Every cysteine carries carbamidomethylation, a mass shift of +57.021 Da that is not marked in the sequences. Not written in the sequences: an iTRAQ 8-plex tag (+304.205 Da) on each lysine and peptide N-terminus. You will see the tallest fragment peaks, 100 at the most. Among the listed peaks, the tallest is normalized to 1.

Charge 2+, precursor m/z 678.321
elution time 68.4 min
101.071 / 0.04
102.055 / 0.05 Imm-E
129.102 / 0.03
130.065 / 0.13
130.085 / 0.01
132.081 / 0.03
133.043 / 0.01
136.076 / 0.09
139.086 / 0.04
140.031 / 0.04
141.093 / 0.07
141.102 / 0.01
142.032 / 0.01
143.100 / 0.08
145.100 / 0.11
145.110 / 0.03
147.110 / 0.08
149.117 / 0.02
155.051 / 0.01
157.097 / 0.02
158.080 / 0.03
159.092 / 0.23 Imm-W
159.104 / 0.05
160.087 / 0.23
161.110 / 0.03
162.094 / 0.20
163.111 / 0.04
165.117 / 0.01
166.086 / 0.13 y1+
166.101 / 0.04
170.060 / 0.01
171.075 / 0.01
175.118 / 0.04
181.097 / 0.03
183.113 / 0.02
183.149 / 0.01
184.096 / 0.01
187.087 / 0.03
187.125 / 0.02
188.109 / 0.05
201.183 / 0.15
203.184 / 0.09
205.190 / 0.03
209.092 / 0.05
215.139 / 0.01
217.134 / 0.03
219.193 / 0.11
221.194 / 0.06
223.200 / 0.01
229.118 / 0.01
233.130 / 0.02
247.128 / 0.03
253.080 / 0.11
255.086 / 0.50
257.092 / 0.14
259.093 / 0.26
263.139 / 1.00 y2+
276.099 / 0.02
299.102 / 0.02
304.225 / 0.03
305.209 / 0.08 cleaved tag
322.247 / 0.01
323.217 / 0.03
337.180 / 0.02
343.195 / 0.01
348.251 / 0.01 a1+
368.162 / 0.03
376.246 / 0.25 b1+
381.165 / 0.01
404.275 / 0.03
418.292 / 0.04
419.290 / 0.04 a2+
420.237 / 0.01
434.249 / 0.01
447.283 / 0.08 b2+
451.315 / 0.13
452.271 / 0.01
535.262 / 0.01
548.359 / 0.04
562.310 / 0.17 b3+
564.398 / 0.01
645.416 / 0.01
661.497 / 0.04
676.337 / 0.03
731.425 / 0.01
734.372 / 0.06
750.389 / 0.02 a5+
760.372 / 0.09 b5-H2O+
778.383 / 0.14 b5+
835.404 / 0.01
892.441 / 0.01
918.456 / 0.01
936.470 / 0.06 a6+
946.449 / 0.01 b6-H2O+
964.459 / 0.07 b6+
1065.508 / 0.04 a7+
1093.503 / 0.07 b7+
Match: AADDTWEPF [0.99]
Modifications: only the fixed ones
Calculated mass: 1354.6348 Da
Share of listed intensity explained: 39%
Backbone bonds with an ion: 7 of 8
Protein: Transthyretin (TTR, P02766)
Organism: Homo sapiens
Precursor neutral mass: 1354.627 Da
Specificity: one end was not made by the enzyme

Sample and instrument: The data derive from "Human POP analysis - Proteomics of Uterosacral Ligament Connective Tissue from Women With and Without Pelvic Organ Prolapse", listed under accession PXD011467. Organism(s): Homo sapiens. Recorded for this sample: material: uterosacral ligament connective tissue. Cleaved with trypsin. The spectra were recorded on Q Exactive.